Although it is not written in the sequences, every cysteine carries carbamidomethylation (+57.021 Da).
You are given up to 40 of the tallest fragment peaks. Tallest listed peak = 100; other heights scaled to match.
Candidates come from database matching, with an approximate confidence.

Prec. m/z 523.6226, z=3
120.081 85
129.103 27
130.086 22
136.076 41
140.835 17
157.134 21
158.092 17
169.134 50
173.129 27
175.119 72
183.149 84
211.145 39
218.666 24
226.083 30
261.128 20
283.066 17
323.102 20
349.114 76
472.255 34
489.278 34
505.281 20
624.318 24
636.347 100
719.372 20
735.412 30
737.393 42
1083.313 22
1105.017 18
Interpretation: GGTTHLGLPVFNTVR (90%)
Mods: none | Formula: C70H113N21O20 | Calculated monoisotopic mass: 1567.8471 Da | Error: -0.7 ppm | Share of listed intensity explained: 52% | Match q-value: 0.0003 | Observed mass: 1567.846 Da
Identified fragments:
120.081 85 imm(F)
129.103 27 n/a
130.086 22 n/a
136.076 41 n/a
140.835 17 n/a
157.134 21 n/a
158.092 17 y1-NH3
169.134 50 n/a
173.129 27 n/a
175.119 72 y1
183.149 84 int LP-CO
211.145 39 int LP
218.666 24 n/a
226.083 30 n/a
261.128 20 n/a
283.066 17 n/a
323.102 20 n/a
349.114 76 n/a
472.255 34 y4-NH3
489.278 34 y4
505.281 20 n/a
624.318 24 n/a
636.347 100 y5
719.372 20 n/a
735.412 30 y6
737.393 42 b8
1083.313 22 n/a
1105.017 18 n/a

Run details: Organisms in this study: Candida albicans and Proteus mirabilis HI4320. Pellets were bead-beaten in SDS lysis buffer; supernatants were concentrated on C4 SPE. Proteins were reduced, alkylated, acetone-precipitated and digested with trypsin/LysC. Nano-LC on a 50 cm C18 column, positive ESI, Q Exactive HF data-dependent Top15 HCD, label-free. Sample details: strain: HI4320; medium: KBM cell culture medium; treatment: none (unconditioned medium); time: 5 h. Proteins were subjected to digestion with trypsin. The mass spectrometer was Q Exactive HF.